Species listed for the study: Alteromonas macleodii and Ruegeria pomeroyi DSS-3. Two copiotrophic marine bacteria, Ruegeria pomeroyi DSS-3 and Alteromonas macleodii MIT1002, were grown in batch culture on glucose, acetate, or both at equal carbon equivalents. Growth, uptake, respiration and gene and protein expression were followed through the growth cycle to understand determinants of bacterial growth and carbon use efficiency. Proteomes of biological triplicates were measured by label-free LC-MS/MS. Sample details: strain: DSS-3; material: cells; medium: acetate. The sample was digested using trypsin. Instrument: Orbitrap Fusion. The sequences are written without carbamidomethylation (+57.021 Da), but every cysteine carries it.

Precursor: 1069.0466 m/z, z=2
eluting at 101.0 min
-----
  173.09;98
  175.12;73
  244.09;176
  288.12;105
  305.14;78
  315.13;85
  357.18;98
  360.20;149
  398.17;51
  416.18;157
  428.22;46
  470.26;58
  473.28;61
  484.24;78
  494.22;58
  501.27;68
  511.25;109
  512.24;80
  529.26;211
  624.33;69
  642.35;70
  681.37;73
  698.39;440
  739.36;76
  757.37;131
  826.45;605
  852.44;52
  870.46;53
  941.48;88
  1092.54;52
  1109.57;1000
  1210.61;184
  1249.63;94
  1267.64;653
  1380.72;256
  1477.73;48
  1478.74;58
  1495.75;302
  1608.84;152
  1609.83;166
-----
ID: TADQLLDLGTPADGAPQLGQR
Confidence in the match: almost certain, 99%
Alternatives: none in contention
Monoisotopic mass: 2136.0811 Da | Precursor mass error: -1.2 ppm | Backbone bonds with an ion: 15 of 20 | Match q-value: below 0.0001 | From protein: Invasion associated family protein (SPO1933, Q5LS37) | Residues: 57-77 | Observed mass: 2136.079 Da
Peak assignments: 173.09 b2, 175.12 y1, 244.09 DQ internal, 288.12 b3, 315.13 ADQ internal, 357.18 DQL internal, 360.20 y3, 398.17 b4-H2O, 416.18 b4, 428.22 ADQL internal, 470.26 DQLL internal, 473.28 y4, 501.27 a5, 511.25 b5-H2O, 512.24 b5-NH3, 529.26 b5, 624.33 b6-H2O, 642.35 b6, 681.37 y6-NH3, 698.39 y6, 739.36 b7-H2O, 757.37 b7, 826.45 y8, 852.44 b8-H2O, 870.46 b8, 941.48 y9, 1092.54 y11-NH3, 1109.57 y11, 1210.61 y12, 1249.63 y13-H2O, 1267.64 y13, 1380.72 y14, 1477.73 y15-H2O, 1478.74 y15-H2O 13C, 1495.75 y15, 1608.84 y16, 1609.83 y16 13C